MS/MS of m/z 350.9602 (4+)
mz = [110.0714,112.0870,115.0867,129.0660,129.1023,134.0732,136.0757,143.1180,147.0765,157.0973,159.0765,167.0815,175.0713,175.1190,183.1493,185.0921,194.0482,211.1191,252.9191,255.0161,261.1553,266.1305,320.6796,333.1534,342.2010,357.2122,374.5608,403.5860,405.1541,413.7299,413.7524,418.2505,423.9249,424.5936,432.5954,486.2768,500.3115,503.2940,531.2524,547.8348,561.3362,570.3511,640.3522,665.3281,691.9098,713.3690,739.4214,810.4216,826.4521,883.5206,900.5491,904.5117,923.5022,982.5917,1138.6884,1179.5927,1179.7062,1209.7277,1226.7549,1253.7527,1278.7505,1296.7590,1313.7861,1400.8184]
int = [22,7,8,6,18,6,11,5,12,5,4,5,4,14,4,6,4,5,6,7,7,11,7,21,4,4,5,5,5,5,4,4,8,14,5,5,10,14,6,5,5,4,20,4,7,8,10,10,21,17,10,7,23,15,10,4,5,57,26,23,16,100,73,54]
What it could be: {"SSARVGLARARTR": "90%"}
PTMs: none; Formula: C56H105N25O17; Error: -0.2 ppm; Cleavages seen: 5 of 12; Neutral mass: 1399.812 Da; Residues the ladder does not order: A3-R4, G6-T12
Peak annotations: y12-NH3 at 1296.7590; y12 at 1313.7861; y11-NH3 at 1209.7277; precursor at 1400.8184; y11 at 1226.7549; VG-CO internal at 129.1023; y8-NH3 at 883.5206; y9-NH3 at 982.5917; y1 at 175.1190; a2 at 147.0765; y10-NH3 at 1138.6884; y8 at 900.5491; y9++ at 500.3115; immonium R-NH3 at 112.0870; VG internal at 157.0973; y4-NH3 at 486.2768; b2 at 175.0713; SA internal at 159.0765; y6-NH3++ at 357.2122; y7-NH3++ at 413.7524

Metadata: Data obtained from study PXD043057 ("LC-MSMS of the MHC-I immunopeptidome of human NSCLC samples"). The sample originates from Homo sapiens. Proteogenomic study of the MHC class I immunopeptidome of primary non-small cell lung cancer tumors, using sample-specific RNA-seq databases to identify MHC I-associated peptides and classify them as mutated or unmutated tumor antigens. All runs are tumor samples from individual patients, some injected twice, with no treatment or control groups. The peptides were not produced by a protease digestion step. The peptides were measured on orbitrap.